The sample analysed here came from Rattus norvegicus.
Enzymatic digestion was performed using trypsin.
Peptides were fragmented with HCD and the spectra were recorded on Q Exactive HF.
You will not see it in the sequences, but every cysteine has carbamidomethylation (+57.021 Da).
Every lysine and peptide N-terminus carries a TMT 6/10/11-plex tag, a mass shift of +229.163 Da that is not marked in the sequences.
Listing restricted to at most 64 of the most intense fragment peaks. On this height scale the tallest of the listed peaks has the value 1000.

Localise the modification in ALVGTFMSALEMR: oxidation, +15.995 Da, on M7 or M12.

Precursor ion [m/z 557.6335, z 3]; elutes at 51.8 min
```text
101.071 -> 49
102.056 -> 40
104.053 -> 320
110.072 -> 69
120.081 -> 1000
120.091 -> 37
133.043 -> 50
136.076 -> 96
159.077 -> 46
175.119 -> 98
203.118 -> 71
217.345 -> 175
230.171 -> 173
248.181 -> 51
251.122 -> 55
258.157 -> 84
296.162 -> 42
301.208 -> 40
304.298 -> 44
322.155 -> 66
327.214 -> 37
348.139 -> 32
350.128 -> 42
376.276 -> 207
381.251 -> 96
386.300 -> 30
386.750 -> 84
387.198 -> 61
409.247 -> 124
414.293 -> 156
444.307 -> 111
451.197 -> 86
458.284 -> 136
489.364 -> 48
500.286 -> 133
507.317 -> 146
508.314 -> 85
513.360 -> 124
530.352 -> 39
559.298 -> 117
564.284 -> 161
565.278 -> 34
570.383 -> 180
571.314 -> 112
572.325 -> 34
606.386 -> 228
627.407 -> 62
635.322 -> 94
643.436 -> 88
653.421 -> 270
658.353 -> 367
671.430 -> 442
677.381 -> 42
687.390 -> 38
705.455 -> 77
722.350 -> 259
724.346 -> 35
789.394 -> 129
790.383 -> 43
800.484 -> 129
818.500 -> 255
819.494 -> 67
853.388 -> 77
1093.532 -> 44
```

Modified at M12: ALVGTFMSALEM[Oxidation]R. Modification at M12 explains y4 at 564.284, y5 at 635.322 and y6 at 722.350; modification at M7 does not.

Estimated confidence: high, 99%
Identified fragments: imm(F) at 120.081, b5 at 671.430, y6-CH4SO at 658.353, imm(M) at 104.053, b5-H2O at 653.421, y6 at 722.350, b6 at 818.500, b4 at 570.383, cleaved tag at 230.171, y4 at 564.284, b2 at 414.293, y4-CH4SO at 500.286, y7-CH4SO at 789.394, b6-H2O at 800.484, b3 at 513.360, y1 at 175.119, y5 at 635.322, a5 at 643.436, y3 at 451.197, y2-CH4SO at 258.157, y7 at 853.388, y2 at 322.155, y3-CH4SO at 387.198, internal GT at 159.077, imm(E) at 102.056, b1 at 301.208, a2 at 386.300